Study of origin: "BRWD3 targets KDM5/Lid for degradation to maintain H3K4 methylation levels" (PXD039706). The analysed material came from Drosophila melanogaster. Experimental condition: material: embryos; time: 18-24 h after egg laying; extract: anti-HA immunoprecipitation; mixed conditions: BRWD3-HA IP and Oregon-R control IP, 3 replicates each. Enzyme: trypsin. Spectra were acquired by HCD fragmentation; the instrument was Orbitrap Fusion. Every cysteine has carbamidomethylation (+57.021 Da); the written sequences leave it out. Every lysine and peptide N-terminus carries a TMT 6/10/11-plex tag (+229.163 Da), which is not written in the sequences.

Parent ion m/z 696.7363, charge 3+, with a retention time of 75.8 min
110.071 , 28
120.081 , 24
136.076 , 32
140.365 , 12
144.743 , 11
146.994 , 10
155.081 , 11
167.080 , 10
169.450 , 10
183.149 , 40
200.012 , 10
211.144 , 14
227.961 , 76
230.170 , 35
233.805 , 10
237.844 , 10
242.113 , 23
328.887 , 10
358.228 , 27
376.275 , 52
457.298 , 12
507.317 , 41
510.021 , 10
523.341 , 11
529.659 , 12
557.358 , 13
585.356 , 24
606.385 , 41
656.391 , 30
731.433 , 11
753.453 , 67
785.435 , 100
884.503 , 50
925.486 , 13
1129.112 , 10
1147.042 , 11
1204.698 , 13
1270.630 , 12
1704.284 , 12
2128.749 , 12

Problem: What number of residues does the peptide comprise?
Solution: Number of residues: 15.

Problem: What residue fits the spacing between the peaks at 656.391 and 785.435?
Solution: The observed gap, 129.044, agrees with the residue mass of glutamate (E), 129.043.

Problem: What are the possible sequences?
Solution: QVQAEVPGSPIFVMK
Reliability: very high, 99%

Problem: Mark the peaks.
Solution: y1 (376.275) | y2 (507.317) | y3 (606.385) | y4 (753.453) | y9 (1204.698) | b1 (358.228) | b2 (457.298) | b3 (585.356) | b4 (656.391) | b5 (785.435) | b6 (884.503) | a3 (557.358) | int(PG) (155.081) | int(PI-28) (183.149) | int(PI) (211.144) | int(PGS) (242.113) | Imm-F (120.081) | cleaved tag (230.170)

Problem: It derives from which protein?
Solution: Acetyl-CoA carboxylase, isoform A (Acc, A1Z784), residues 473 to 487; it is shared, with other genes numbering 1.

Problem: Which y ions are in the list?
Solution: y1, y2, y3, y4 and y9.